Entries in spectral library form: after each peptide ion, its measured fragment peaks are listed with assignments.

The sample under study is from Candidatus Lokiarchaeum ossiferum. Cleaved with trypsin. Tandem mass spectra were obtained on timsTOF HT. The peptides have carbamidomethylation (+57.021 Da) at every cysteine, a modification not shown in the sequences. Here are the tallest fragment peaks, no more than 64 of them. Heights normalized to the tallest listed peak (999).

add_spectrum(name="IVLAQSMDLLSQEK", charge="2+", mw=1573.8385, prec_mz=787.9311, mz=[1461.753,1362.687,1250.610,1249.607,1232.594,1202.702,1180.581,1179.497,1178.572,1161.526,1052.540,1051.522,1050.524,1050.510,1050.478,966.006,964.484,873.469,859.464,858.443,841.423,833.444,829.402,792.905,769.919,753.453,731.388,726.390,705.880,684.053,681.849,675.394,673.345,673.338,657.852,646.298,646.281,616.804,612.370,609.243,605.304,604.326,604.316,589.786,585.090,581.287,581.276,559.241,526.343,491.247,485.253,474.246,473.194,426.269,413.261,397.282,395.229,327.251,326.245,326.238,323.206,285.188,282.223,213.156], I=[229,565,425,242,203,197,270,213,416,277,238,686,375,560,201,306,240,229,224,235,215,402,247,336,325,407,357,181,336,428,471,325,334,421,187,245,242,206,222,329,350,446,240,258,215,258,359,327,407,999,206,213,231,283,382,377,258,279,185,274,320,313,201,494], annotation=["y13+","y12+","","y11+","y11-NH3+","","","","y10+","y10-NH3+","","y9+ 13C","","y9+","","","","","","b8+","b8-NH3+","","","","","","y13++","b7-NH3+","","","y12++","","","y12-NH3++","","","","y11-NH3++","b6+","","","y5+","","y10++","","","y10-NH3++","","","y4+","","","","","","b4+","","","b3+","","","","","b2+"])
Reliability: very high

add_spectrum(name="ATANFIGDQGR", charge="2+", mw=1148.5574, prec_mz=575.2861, mz=[977.479,961.453,960.462,923.485,923.463,906.457,906.436,848.427,803.383,792.399,711.373,711.334,655.296,648.350,645.330,601.297,573.302,573.277,567.351,566.773,566.357,566.350,557.308,556.272,556.251,549.316,548.301,540.267,532.247,531.752,518.741,518.248,515.219,505.243,490.233,478.262,472.253,460.216,446.160,443.191,442.205,441.221,434.204,416.193,406.713,402.225,396.696,388.241,380.156,375.193,360.204,358.176,341.147,333.156,330.178,304.181,288.113,275.136,262.119,262.114,243.143,234.121,231.097,226.111], I=[213,46,74,48,82,65,443,40,49,435,40,54,37,45,736,43,48,52,80,47,53,70,59,51,39,45,37,45,999,40,53,40,35,86,61,58,37,72,41,45,43,41,72,35,39,40,64,41,35,46,53,43,105,69,39,39,41,44,35,84,37,62,39,53], annotation=["y9+","","y9-NH3+","","","","y8+","","","y7+","","","","","y6+","b6-NH3+","","","","precursor-NH3++","","","","","","","","","y5+","","","","y5-NH3+","b5+","","","","","","","","","int. TANF","","","","y7++","","","","y3+","b4+","b4-NH3+","int. ANF","a4+","","","","int. NF","","","","",""])
Reliability: very high